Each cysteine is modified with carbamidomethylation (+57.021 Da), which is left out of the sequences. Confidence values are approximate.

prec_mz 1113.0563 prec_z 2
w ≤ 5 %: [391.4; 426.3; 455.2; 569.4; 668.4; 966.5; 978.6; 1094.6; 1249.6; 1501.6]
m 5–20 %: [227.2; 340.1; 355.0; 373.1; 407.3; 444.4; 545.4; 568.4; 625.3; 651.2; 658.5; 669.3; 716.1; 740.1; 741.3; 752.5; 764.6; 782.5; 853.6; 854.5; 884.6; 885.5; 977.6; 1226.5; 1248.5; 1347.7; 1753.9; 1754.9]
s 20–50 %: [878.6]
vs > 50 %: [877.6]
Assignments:
355.0 → b3-H2O
373.1 → b3
455.2 → b4-NH3
625.3 → y12^2+
877.6 → y17^2+
977.6 → b9
1248.5 → y12
1249.6 → y12 iso1
1347.7 → y13
1753.9 → y17
Candidate: EQDVPPLVVAQAASDSINSER
Confidence: 90%
Modified residues: none | Precursor error: +0.4 ppm | Backbone bonds with an ion: 4 of 20 | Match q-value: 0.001 | Source protein: SUN domain-containing protein 1 (sun1b, E7EZV6) | Species: Danio rerio

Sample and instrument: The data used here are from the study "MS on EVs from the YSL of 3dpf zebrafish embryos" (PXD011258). Organism(s): Danio rerio. Proteins were subjected to digestion with trypsin. Instrument: LTQ Orbitrap; fragmentation: HCD. Fragment m/z values are accurate only to about 0.5.